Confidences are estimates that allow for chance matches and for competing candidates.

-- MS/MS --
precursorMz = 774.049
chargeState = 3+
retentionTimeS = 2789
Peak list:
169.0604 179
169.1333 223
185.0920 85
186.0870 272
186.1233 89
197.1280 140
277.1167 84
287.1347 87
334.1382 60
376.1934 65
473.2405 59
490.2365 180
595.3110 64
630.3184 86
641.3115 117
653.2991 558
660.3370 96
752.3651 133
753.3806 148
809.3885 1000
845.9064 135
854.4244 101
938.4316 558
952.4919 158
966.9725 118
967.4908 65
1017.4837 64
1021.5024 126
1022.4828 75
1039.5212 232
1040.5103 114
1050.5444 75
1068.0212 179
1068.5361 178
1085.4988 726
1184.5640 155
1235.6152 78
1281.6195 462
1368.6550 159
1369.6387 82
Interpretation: GQTTGKGPPQSPVFEGVYNNSR, probability 0.99
Elemental formula: C100H154N30O34
Protein: Ataxin-2-like protein (Atxn2l, Q7TQH0)
Position in protein: 99-120
Taxon: Mus musculus
Neutral mass: 2319.125 Da
Residues the ladder does not order: G1-Q2, G5-G7, P8-Q10, N20-R22
Peak annotations:
mz,ion
169.06,b2-NH3
169.13,internal-PV-CO
185.09,internal-SP
186.09,b2
186.12,internal-GK
197.13,internal-PV
277.12,internal-FE
287.13,b3
334.14,internal-FEG
376.19,y3
473.24,internal-PVFE
490.24,y4
630.32,b7
641.31,y11^2+
653.30,y5
752.37,y6
809.39,y7
845.91,y15^2+
938.43,y8
952.49,b10
966.97,y18^2+
1021.50,b11-H2O
1022.48,b11-NH3
1039.52,b11
1068.02,y20^2+
1085.50,y9
1184.56,y10
1281.62,y11
1368.66,y12

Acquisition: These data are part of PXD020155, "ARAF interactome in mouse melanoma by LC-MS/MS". Organism(s): Mus musculus. The sample: strain: NRAS-mutated mouse melanoma cells; material: cultured melanoma cells; medium: HAM F-12 with 10% fetal bovine serum; extract: anti-ARAF immunoprecipitation, on-bead tryptic digest. Digestion was done with trypsin. Instrument: Q Exactive HF-X, HCD.